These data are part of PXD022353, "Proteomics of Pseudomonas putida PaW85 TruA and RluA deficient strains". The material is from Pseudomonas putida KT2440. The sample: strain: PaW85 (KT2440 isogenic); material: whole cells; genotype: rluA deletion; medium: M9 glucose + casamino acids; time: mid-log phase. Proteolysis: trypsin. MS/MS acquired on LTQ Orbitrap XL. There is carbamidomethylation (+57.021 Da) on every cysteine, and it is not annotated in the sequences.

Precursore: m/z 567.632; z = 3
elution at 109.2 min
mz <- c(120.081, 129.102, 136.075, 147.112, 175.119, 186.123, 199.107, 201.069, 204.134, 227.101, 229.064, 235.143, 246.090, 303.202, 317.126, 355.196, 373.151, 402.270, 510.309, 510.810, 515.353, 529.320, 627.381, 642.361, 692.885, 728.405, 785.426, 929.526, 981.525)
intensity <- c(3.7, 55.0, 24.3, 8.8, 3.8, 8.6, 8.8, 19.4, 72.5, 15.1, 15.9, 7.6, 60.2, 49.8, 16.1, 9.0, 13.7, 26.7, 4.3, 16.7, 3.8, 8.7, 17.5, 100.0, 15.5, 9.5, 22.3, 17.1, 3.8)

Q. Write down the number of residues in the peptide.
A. 16 residues.

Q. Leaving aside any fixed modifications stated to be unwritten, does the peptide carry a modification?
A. No modification to report.

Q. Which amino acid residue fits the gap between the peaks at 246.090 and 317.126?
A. The separation is 71.036, consistent with alanine (A) at residue mass 71.037.

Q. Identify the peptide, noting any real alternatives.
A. MNATPEKADDLIVVGK, probability 0.99

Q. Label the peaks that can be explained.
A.
y1-H2O	129.102
y1	147.112
y2-H2O	186.123
internal TP	199.107
y2	204.134
internal PE	227.101
b2-NH3	229.064
b2	246.090
y3	303.202
b3	317.126
internal PEK	355.196
y4	402.270
y5	515.353
y12(2+)	642.361
y13(2+)	692.885
y14(2+)	728.405
y15(2+)	785.426
y9	929.526

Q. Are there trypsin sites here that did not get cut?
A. 1, C-terminal to K7.

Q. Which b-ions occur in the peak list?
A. b2 and b3.

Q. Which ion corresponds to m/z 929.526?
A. That's y9 at m/z 929.526, in other words the last 9 residues (ADDLIVVGK), charge 1+.